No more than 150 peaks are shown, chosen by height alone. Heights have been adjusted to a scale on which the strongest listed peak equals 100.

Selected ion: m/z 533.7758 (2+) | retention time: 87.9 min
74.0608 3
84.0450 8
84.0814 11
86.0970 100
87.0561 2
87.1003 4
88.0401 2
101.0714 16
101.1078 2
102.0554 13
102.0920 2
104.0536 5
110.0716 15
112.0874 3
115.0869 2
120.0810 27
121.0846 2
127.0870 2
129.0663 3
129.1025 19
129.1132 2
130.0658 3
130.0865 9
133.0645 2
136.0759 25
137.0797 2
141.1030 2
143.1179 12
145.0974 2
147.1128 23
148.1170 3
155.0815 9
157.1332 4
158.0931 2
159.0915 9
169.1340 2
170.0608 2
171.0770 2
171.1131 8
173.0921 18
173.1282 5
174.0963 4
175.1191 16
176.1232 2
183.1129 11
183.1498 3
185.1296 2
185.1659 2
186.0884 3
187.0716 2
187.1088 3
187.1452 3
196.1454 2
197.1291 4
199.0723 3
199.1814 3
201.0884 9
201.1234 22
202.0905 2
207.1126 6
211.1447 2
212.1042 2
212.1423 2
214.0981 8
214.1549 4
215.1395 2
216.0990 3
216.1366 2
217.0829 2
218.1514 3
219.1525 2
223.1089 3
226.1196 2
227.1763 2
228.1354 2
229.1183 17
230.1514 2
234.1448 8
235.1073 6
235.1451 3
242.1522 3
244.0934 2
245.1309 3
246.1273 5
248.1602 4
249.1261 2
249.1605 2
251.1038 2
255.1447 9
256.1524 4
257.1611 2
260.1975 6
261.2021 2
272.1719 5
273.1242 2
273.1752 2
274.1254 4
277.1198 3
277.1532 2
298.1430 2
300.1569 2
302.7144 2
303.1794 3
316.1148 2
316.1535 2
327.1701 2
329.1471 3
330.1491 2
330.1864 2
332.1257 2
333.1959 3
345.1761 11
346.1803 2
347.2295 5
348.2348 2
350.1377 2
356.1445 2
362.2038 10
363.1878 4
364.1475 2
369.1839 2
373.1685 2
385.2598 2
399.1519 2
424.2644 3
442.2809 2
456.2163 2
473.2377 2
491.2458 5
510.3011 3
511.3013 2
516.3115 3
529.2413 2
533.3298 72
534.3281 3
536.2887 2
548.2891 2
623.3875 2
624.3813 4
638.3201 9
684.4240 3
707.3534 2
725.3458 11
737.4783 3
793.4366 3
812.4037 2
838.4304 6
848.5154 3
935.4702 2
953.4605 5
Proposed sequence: LDLSFENTK
Confidence: 0.99
PTMs: none; Chemical formula: C47H75N11O17; Monoisotopic mass: 1065.5342 Da; Explained intensity: 40%; Observed mass: 1065.537 Da
Peak labels:
| m/z | ion |
|---|---|
| 74.0608 | Imm-T |
| 84.0450 | Imm-E-H2O |
| 84.0814 | Imm-K-NH3 |
| 86.0970 | Imm-L/I |
| 87.0561 | Imm-N |
| 87.1003 | Imm-L/I+i |
| 88.0401 | Imm-D |
| 101.1078 | Imm-K |
| 102.0554 | Imm-E |
| 120.0810 | Imm-F |
| 121.0846 | Imm-F+i |
| 129.1025 | y1-H2O |
| 130.0865 | y1-NH3 |
| 147.1128 | y1 |
| 148.1170 | y1+i |
| 201.1234 | a2 |
| 229.1183 | b2 |
| 230.1514 | y2-H2O |
| 246.1273 | y4²⁺ |
| 248.1602 | y2 |
| 345.1761 | y3-NH3 |
| 346.1803 | y3-NH3+i |
| 362.2038 | y3 |
| 364.1475 | int. SFE |
| 473.2377 | y4-H2O |
| 491.2458 | y4 |
| 638.3201 | y5 |
| 725.3458 | y6 |
| 838.4304 | y7 |
| 953.4605 | y8 |

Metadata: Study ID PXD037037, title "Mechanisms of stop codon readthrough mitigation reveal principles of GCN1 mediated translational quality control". Organisms in this study: Caenorhabditis elegans and Homo sapiens. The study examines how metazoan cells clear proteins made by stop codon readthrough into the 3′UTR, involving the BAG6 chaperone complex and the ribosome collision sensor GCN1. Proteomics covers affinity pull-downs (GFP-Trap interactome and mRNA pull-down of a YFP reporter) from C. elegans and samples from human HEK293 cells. Proteins were cut into peptides with trypsin. Recorded with HCD fragmentation (instrument: Q Exactive HF).